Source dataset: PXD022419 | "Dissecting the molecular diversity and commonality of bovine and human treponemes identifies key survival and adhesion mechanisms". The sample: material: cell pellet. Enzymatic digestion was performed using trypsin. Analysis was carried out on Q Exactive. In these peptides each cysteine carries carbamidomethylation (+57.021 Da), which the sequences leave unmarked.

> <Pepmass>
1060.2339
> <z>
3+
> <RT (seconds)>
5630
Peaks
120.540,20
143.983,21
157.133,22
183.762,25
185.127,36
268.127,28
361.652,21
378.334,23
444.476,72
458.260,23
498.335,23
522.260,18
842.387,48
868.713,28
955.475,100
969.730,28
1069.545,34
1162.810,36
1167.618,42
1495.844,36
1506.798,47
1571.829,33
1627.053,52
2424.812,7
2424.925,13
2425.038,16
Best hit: IAALQDDDILVLAGSIPSTLSSTLYVDIM[Oxidation]K
ID confidence: 60%
Precursor neutral mass: 3177.680 Da
Labelled peaks: a2 = 157.133, b2 = 185.127, y4-CH4SO = 458.260, y4 = 522.260, b8 = 842.387, b9 = 955.475, b11 = 1167.618, y14-CH4SO = 1506.798